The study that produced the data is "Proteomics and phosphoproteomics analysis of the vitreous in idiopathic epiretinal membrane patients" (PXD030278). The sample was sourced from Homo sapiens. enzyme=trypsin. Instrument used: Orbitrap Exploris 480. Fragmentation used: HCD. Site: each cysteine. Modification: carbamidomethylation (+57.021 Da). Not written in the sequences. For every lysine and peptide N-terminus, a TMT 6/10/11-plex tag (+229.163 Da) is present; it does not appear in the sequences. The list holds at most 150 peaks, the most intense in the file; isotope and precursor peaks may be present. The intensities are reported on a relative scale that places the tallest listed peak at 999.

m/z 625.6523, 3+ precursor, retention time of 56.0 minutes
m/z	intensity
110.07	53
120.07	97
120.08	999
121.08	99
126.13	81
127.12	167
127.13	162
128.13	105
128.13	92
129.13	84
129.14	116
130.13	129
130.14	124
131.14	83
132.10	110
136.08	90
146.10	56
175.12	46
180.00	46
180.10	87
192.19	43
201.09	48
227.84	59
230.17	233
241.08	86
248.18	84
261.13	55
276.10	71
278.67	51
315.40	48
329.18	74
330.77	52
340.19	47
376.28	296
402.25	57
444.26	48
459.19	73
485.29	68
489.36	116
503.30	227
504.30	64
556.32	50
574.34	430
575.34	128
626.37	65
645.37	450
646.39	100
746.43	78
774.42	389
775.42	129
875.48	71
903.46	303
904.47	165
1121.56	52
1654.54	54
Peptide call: TATAAEEFAFLM(+15.99)QSL
Reliability: almost certain
Other contenders: nothing close
Protein: Retinol-binding protein 3 (RBP3, P10745)
Residues: 545-559
Precursor neutral mass: 1873.935 Da
Residues whose order the peaks leave open: T1-A2, F8-A9, F10-S14
Fragment assignments: [(120.08, "imm. F"), (121.08, "imm. F iso1"), (126.13, "reporter ion"), (127.12, "reporter ion"), (127.13, "reporter ion"), (128.13, "reporter ion"), (128.13, "reporter ion"), (129.13, "reporter ion"), (129.14, "reporter ion"), (130.13, "reporter ion"), (130.14, "reporter ion"), (131.14, "reporter ion"), (132.10, "y1"), (201.09, "internal AE"), (230.17, "cleaved tag"), (261.13, "internal LM(+15.99)"), (276.10, "internal M(+15.99)Q"), (329.18, "y3-H2O"), (402.25, "b2"), (485.29, "b3-H2O"), (503.30, "b3"), (556.32, "b4-H2O"), (574.34, "b4"), (575.34, "b4 iso1"), (645.37, "b5"), (746.43, "a6"), (774.42, "b6"), (903.46, "b7"), (904.47, "b7 iso1"), (1121.56, "b9")]